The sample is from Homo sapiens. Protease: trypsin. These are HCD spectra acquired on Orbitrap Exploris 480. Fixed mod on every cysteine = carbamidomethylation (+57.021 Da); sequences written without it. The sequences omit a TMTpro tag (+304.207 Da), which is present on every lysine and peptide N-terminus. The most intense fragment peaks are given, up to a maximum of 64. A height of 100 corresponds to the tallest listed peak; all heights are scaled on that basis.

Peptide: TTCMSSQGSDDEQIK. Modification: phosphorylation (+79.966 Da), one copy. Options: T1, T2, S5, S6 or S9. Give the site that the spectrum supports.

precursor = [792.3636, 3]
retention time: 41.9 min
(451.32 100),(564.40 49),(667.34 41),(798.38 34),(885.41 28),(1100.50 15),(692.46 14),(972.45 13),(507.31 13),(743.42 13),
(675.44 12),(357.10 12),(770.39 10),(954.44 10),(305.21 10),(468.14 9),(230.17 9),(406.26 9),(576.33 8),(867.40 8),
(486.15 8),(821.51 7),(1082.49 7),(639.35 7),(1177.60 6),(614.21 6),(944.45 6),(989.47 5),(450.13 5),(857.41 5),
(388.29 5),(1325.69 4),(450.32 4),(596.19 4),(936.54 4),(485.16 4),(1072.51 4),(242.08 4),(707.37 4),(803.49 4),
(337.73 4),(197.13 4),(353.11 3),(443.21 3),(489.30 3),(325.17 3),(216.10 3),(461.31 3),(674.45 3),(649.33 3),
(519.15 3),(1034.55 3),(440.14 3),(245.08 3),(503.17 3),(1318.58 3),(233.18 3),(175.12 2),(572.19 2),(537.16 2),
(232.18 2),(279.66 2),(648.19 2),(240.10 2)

Compatible with b6+ at 972.45 and b7+ at 1100.50: S9. Not compatible: S6. The fragment evidence, b5+ at 885.41, b6+ at 972.45 and b7+ at 1100.50, agrees with S9 but not with S5. A modification at S9 accounts for b3+ at 667.34, b4+ at 798.38 and b5+ at 885.41, whereas one at T2 does not. The location is S9: TTCMSSQGS[Phospho]DDEQIK.

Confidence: firm
Peaks accounted for: [(216.10, "internal SQ"), (245.08, "internal DE"), (305.21, "intact tag"), (406.26, "b1+"), (451.32, "y1+"), (489.30, "b2-H2O+"), (507.31, "b2+"), (564.40, "y2+"), (639.35, "a3+"), (649.33, "b3-H2O+"), (667.34, "b3+"), (674.45, "y3-H2O+"), (675.44, "y3-NH3+"), (692.46, "y3+"), (770.39, "a4+"), (798.38, "b4+"), (803.49, "y4-H2O+"), (821.51, "y4+"), (867.40, "b5-H2O+"), (885.41, "b5+"), (936.54, "y5+"), (944.45, "a6+"), (954.44, "b6-H2O+"), (972.45, "b6+"), (1072.51, "a7+"), (1082.49, "b7-H2O+"), (1100.50, "b7+"), (1177.60, "y8-H3PO4+")]